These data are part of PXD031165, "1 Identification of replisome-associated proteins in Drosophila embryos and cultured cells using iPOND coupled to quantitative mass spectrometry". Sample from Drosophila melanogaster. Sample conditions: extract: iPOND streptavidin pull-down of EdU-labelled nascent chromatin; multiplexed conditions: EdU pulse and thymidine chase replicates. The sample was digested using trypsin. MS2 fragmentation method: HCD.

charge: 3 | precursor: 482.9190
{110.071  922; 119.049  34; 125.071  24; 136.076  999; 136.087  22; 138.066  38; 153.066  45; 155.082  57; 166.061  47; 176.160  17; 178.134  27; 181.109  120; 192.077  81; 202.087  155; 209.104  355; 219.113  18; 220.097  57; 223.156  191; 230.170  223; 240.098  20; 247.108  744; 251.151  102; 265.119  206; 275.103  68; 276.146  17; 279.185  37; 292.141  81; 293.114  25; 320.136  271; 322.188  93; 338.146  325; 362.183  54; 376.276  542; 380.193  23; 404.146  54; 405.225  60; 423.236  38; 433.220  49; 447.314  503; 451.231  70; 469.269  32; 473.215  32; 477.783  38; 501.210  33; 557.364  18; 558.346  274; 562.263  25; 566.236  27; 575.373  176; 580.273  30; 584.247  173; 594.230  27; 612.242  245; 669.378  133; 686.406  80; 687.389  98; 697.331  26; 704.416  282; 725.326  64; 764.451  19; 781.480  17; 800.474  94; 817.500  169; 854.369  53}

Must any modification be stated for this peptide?
Yes (a TMT 6/10/11-plex tag on K10).

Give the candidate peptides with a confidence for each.
EYEAHIEQAK(tmt)
Confidence: 99%

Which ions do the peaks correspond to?
110.071 = imm(H); 136.076 = imm(Y); 181.109 = internal AH-CO; 209.104 = internal AH; 223.156 = internal HI-CO; 230.170 = whole tag; 251.151 = internal HI; 265.119 = a2; 275.103 = b2-H2O; 293.114 = b2; 320.136 = internal EAH-H2O; 322.188 = internal AHI; 338.146 = internal EAH; 362.183 = internal HIE-H2O; 376.276 = y1; 380.193 = internal HIE; 404.146 = b3-H2O; 447.314 = y2; 451.231 = internal EAHI; 469.269 = y6-NH3^2; 477.783 = y6^2; 501.210 = internal YEAH; 557.364 = y3-H2O; 558.346 = y3-NH3; 575.373 = y3; 612.242 = b5-H2O; 686.406 = y4-H2O; 687.389 = y4-NH3; 704.416 = y4; 725.326 = b6-H2O; 800.474 = y5-NH3; 817.500 = y5; 854.369 = b7-H2O

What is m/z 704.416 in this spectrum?
Peak m/z 704.416 -> y4: the last 4 residues (EQAK), charge 1+.